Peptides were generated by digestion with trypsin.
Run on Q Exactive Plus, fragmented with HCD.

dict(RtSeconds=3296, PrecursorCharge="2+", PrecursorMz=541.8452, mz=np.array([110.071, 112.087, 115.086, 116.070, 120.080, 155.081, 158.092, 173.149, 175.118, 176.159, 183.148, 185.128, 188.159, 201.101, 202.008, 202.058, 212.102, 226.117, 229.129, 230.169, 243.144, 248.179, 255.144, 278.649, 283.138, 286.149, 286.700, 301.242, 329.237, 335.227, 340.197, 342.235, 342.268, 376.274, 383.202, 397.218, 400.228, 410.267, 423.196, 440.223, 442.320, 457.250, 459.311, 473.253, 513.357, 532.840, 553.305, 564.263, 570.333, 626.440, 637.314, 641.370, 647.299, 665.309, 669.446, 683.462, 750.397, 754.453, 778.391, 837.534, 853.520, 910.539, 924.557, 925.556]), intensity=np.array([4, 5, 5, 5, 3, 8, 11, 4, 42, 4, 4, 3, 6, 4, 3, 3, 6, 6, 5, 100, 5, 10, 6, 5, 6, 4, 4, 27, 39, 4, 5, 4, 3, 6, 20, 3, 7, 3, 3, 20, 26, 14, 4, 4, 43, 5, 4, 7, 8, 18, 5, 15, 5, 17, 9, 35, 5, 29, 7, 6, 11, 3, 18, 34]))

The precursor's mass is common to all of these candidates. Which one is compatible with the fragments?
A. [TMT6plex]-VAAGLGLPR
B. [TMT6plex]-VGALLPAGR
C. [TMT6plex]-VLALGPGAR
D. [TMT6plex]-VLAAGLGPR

Option: C; peptide: [TMT6plex]-VLALGPGAR.

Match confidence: almost certain, 99%
Fragment ions:
112.087 Imm-R-NH3
155.081 internal GP
158.092 y1-NH3
175.118 y1
185.128 internal LA
212.102 internal GPG
226.117 internal PGA
229.129 y5^2
230.169 cleaved tag
283.138 internal GPGA
286.149 y3-NH3
301.242 a1
329.237 b1
383.202 y4-NH3
400.228 y4
440.223 y5-NH3
442.320 b2
457.250 y5
513.357 b3
532.840 precursor-H2O^2
553.305 y6-NH3
570.333 y6
626.440 b4
641.370 y7
683.462 b5
754.453 y8
837.534 b7